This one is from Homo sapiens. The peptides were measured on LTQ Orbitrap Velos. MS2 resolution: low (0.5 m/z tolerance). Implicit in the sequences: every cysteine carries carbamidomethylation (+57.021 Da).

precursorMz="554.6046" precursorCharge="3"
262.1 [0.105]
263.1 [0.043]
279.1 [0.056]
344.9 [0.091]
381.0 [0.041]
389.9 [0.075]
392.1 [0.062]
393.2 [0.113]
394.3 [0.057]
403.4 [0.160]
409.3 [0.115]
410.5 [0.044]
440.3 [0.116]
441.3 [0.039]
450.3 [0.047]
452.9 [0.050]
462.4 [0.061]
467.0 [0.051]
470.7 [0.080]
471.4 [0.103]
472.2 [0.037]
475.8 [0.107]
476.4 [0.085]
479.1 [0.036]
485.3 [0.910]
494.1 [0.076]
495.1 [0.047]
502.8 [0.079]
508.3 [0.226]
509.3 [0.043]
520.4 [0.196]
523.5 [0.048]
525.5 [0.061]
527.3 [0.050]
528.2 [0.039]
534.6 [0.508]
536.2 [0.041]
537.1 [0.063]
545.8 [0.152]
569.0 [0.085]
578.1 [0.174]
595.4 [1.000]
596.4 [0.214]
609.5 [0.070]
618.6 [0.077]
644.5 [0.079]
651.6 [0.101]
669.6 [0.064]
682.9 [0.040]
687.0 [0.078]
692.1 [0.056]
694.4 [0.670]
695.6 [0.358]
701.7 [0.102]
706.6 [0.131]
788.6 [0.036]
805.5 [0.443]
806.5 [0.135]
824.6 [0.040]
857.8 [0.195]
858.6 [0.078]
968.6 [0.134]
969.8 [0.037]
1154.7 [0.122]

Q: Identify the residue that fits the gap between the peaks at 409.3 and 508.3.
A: A gap of 99.0 fits valine (V), residue mass 99.1.

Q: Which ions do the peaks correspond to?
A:
403.4  b7^2+
409.3  y3
410.5  y3 iso1
475.8  b8-H2O^2+
508.3  y4
509.3  y4 iso1
534.6  b9^2+
569.0  b10-H2O^2+
578.1  b10^2+
595.4  y5
596.4  y5 iso1
694.4  y6
695.6  y6 iso1
706.6  b6
805.5  b7
806.5  b7 iso1
968.6  b8
969.8  b8 iso1
1154.7  b10

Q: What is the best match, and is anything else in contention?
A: DRSLSM[Oxidation]VYVSVM[Oxidation]SR
Reliability: high, 99%
Other candidates: -

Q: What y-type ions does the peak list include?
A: y3, y4, y5 and y6.

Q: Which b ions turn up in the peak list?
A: b6, b7, b8, b9 and b10.

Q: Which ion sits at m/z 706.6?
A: m/z 706.6: b6, the first 6 residues (DRSLSM), charge 1+.